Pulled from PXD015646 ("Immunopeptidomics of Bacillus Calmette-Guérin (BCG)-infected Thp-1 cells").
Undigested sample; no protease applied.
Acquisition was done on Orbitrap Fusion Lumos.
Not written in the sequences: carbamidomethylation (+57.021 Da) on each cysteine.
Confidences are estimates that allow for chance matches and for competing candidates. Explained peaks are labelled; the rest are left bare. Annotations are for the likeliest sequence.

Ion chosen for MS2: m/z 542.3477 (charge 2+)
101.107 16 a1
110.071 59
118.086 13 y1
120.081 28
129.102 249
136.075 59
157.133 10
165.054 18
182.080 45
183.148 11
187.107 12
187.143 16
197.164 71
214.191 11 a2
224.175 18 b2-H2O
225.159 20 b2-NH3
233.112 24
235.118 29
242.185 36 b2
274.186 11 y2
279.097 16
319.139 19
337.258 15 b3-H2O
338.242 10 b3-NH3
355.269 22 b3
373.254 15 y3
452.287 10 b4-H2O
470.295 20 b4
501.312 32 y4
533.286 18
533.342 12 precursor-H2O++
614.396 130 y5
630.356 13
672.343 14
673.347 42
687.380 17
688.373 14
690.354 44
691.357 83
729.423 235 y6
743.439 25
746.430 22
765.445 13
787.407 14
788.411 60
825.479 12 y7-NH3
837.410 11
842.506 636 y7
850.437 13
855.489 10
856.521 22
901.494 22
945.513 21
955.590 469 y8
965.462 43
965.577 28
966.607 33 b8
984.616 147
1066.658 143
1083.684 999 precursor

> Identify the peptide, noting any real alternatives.
KLLDLQVRV
Probability: 0.99

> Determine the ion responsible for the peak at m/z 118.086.
The signal at m/z 118.086 corresponds to y1, namely the last residue (V), charge 1+.

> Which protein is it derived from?
Nesprin-3 (SYNE3, Q6ZMZ3, Homo sapiens), residues 563 to 571.

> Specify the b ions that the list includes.
b2, b3, b4 and b8.